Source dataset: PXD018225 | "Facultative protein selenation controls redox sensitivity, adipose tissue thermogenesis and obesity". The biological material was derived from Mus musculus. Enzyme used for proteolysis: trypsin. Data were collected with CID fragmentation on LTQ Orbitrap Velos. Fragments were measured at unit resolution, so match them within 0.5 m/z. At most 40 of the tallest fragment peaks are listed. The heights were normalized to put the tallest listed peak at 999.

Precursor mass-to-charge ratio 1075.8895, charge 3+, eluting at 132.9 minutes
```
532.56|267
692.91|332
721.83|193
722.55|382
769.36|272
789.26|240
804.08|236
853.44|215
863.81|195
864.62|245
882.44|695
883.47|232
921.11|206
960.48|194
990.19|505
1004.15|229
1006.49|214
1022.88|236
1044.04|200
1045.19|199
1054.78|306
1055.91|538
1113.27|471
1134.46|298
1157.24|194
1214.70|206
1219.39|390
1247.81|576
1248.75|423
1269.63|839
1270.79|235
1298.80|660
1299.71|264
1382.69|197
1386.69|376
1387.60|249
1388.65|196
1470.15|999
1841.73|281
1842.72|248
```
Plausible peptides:
#1 C(nem)PK(tmt)PVIAAIHGGC(nem)IGGGVDLVSAC(nem)DIR: 0.99
Calculated monoisotopic mass: 3224.6347 Da; Precursor error: +3.7 ppm; Explained intensity: 54%; Bond coverage: 12 of 26; Protein match: Delta(3,5)-Delta(2,4)-dienoyl-CoA isomerase, mitochondrial (Ech1, O35459); Location: 158-184; Stretches of unproven order: C1-A7, L20-V21, S22-D25, I26-R27
Matched peaks: 532.56 b7^2+; 692.91 b10^2+; 721.83 y20^3+ or b11^2+; 789.26 y6; 863.81 b13^2+; 864.62 y15^2+; 990.19 y18^2+; 1006.49 b17^2+; 1055.91 b18^2+; 1113.27 b19^2+; 1134.46 b8; 1214.70 y23-H2O^2+; 1219.39 b21^2+; 1247.81 b9; 1248.75 b9 isotope; 1386.69 y13; 1387.60 y13 isotope; 1470.15 b25^2+; 1841.73 y17; 1842.72 y17 isotope